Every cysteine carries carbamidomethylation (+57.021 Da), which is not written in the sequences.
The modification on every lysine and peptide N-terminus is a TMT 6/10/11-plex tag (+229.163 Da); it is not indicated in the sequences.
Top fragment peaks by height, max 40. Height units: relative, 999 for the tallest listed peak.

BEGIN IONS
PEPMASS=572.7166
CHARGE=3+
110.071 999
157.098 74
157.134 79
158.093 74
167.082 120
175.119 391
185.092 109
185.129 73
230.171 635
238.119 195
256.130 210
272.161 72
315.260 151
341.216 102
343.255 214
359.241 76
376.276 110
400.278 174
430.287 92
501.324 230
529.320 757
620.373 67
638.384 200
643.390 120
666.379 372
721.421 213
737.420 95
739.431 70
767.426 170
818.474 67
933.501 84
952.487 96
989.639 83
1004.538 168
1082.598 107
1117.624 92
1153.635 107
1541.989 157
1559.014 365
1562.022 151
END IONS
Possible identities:
1) LKEILKER, probability 0.90
Chemical formula: C70[13C]12H145N16[15N]3O19
Explained intensity: 19%
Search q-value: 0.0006
Taxon: Homo sapiens
Observed mass: 1715.128 Da
Stretches of unproven order: K2-E7
Annotated peaks: 158.093 = y1-NH3 | 175.119 = y1 | 230.171 = whole tag | 315.260 = a1 | 343.255 = b1

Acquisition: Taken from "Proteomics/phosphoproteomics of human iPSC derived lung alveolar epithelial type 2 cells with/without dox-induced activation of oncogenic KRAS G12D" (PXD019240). The origin of the sample is Homo sapiens. Enzyme: trypsin. For these measurements the instrument was Q Exactive HF-X. Note that fragments of known charge are reported as if singly charged.